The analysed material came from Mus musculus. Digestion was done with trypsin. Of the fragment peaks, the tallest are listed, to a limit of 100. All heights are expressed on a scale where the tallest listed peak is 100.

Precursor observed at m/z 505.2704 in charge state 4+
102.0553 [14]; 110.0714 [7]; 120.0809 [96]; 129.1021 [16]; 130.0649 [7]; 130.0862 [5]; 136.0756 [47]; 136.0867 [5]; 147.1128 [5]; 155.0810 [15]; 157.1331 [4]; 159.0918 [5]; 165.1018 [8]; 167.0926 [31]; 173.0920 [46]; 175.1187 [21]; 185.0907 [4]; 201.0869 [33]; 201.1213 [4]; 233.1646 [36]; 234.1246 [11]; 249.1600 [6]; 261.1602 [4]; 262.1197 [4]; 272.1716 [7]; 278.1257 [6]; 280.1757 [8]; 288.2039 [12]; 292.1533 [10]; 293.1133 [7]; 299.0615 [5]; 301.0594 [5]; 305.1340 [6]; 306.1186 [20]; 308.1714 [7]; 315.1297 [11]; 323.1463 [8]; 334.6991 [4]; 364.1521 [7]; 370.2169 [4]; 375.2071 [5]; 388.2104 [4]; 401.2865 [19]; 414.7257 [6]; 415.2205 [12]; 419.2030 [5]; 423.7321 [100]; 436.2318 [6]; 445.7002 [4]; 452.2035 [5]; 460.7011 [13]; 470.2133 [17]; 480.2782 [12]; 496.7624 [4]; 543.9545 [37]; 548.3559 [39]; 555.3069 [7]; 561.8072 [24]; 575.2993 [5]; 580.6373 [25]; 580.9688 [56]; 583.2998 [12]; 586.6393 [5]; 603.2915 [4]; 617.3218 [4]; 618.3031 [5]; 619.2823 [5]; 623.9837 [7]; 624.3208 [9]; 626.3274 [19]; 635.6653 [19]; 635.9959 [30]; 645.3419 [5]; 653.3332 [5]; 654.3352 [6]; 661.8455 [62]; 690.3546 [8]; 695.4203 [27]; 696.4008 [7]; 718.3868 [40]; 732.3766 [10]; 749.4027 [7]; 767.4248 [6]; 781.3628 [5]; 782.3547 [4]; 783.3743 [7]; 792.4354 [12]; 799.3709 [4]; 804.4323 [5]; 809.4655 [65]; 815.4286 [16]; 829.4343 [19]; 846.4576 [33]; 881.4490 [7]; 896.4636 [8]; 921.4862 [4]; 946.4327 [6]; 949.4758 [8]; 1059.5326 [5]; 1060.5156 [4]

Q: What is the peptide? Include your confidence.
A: LFQH(+57.02)IAEYLPSYARPR
Probability correct: 0.90

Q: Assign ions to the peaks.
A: 175.1187 is y1, 272.1716 is y2, 749.4027 is y6, 375.2071 is y6++, 846.4576 is y7, 423.7321 is y7++, 480.2782 is y8++, 561.8072 is y9++, 626.3274 is y10++, 661.8455 is y11++, 718.3868 is y12++, 815.4286 is y13++, 543.9545 is y13+++, 586.6393 is y14+++, 635.6653 is y15+++, 261.1602 is b2, 583.2998 is b4, 292.1533 is b4++, 767.4248 is b6, 896.4636 is b7, 1059.5326 is b8, 645.3419 is y5-NH3, 732.3766 is y6-NH3, 829.4343 is y7-NH3, 414.7257 is y7-H2O++, 415.2205 is y7-NH3++, 617.3218 is y10-H2O++, 653.3332 is y11-NH3++, 233.1646 is a2, 555.3069 is a4, 173.0920 is internal AE-CO, 185.0907 is internal PS, 201.0869 is internal AE, 280.1757 is internal H(+57.02)I-CO, 293.1133 is internal EY, 308.1714 is internal H(+57.02)I, 323.1463 is internal QH(+57.02), 364.1521 is internal AEY, 436.2318 is internal QH(+57.02)I, 470.2133 is internal FQH(+57.02), 102.0553 is immonium E, 110.0714 is immonium H, 120.0809 is immonium F, 136.0756 is immonium Y, 635.9959 is y15+++ iso1